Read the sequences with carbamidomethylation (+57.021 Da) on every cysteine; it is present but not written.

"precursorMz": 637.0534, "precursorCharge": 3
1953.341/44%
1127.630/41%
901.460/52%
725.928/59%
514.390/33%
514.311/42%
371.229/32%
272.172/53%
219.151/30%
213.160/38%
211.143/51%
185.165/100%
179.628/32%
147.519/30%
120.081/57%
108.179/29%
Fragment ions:
- Imm-F, 120.081
- a2, 185.165
- internal-PL, 211.143
- b2, 213.160
- y2, 272.172
- y5++, 371.229
- y3, 514.311
- y11++, 725.928
- y6, 901.460
- y8, 1127.630
Peptide candidates:
1. LVFVPLLLLCNIK(+114.04)PR - 99%
Molecular formula: C90H153N23O20S; Error: +0.0 ppm; Matched intensity: 73%; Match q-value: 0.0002; Protein match: Equilibrative nucleoside transporter 1 (SLC29A1, Q99808); Location: 369-383; Species: Homo sapiens; Residues the ladder does not order: L1-V2, F3-V4, P5-L7, N11-I12, P14-R15

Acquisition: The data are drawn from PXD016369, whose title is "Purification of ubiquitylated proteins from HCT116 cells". The sample derives from Homo sapiens. Recorded for this sample: strain: HCT116; material: cells; health: colon carcinoma; treatment: untreated; dose: 0 M; time: 0 min; extract: di-Gly peptide enrichment of TUBE-captured ubiquitylated proteins. Proteins were subjected to digestion with trypsin. The spectra were recorded on Q Exactive.